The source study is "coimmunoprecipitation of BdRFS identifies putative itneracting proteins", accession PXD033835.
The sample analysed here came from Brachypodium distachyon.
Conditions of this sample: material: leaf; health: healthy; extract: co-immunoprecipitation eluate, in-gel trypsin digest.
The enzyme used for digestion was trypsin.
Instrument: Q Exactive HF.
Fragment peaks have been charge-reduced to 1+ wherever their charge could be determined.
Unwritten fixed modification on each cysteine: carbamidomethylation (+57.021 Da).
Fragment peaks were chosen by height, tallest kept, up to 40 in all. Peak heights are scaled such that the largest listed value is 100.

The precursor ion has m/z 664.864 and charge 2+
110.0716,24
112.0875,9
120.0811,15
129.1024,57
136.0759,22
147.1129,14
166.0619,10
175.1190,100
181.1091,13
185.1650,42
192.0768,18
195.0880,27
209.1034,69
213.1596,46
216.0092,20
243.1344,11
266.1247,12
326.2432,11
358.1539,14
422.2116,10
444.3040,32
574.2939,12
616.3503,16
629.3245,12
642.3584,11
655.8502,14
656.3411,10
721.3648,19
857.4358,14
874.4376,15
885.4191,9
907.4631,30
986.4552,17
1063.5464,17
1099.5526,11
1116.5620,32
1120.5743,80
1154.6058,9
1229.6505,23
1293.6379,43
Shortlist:
* VLLEEEGDLRR (prob. 0.99)
Mods: none
Chemical formula: C56H97N17O20
Calculated mass: 1327.7096 Da
Share of listed intensity explained: 39%
Backbone bonds with an ion: 7 of 10
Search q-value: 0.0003
Protein match: PsbP C-terminal domain-containing protein (LOC100835059, I1IHH7)
Position in protein: 246-256
Organism: Brachypodium distachyon
Residues whose order the peaks leave open: G7-D8, L9-R10
Annotated peaks: y1 (175.1190); y3 (444.3040); y5 (616.3503); y7 (874.4376); y9 (1116.5620); y10 (1229.6505); b2 (213.1596); b3 (326.2432); b8 (885.4191); b10 (1154.6058); y8-NH3 (986.4552); a2 (185.1650); precursor-H2O++ (655.8502); immonium R-NH3 (112.0875)